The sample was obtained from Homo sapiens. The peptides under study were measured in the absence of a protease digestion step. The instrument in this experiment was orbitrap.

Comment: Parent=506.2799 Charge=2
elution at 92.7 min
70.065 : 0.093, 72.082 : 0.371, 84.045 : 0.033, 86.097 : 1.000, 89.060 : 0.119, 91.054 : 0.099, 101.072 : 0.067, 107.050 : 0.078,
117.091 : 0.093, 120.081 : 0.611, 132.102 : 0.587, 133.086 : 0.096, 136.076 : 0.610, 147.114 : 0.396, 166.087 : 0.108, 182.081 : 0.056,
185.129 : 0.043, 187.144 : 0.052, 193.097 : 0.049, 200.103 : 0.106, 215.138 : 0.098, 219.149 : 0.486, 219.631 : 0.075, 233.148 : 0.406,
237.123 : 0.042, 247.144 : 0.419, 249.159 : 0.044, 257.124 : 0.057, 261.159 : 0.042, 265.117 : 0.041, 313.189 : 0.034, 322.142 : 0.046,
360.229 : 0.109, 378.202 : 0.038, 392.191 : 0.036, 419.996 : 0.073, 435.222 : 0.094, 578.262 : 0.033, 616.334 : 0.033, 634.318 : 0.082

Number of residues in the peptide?
9 residues.

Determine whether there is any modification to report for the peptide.
No reportable modification.

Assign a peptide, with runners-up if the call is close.
VFIAQGYTL
Reliability: highly likely, 95%

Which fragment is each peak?
86.097 Imm-L/I, 120.081 Imm-F, 136.076 Imm-Y, 132.102 y_1, 219.149 a_2, 247.144 b_2, 233.148 y_2, 72.082 Imm-V, 360.229 b_3, 200.103 int AQ, 215.138 y_2-18, 435.222 y_4-18, 634.318 y_6-18, 101.072 Imm-Q, 257.124 int AQG, 322.142 int GYT, 185.129 int IA, 237.123 int YT-28, 261.159 int FI, 265.117 int YT, 378.202 y_3-18, 313.189 int IAQ, 616.334 b_6, 84.045 Imm-Q-17

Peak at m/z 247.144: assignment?
Assignment for m/z 247.144: b_2, i.e. the first 2 residues (VF), charge 1+.

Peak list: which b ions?
b2, b3 and b6.